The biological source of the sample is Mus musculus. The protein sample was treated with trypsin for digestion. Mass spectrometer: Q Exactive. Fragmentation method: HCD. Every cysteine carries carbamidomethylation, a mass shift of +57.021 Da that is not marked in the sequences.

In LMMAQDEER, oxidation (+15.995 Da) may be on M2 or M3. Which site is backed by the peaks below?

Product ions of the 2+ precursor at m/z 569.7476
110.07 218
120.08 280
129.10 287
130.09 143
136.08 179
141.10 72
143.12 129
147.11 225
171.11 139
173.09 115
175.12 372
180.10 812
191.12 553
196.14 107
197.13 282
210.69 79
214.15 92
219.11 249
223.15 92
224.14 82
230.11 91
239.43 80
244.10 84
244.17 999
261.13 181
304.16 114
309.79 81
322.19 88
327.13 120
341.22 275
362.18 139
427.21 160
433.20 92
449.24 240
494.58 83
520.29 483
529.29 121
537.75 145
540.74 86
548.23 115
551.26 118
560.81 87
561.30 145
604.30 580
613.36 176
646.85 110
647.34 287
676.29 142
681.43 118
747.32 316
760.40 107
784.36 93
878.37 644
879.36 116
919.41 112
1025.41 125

Placement on M2 fits b2+ at 261.13 and y7+ at 878.37; placement on M3 does not. The position is M2, as in LM[Oxidation]MAQDEER.

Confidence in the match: near certain, 99%
Peak assignments:
y1+ 175.12
b2-CH4SO+ 197.13
b2+ 261.13
y2+ 304.16
y3+ 433.20
precursor-CH4SO++ 537.75
y4+ 548.23
y5+ 676.29
y6+ 747.32
y7+ 878.37
y8+ 1025.41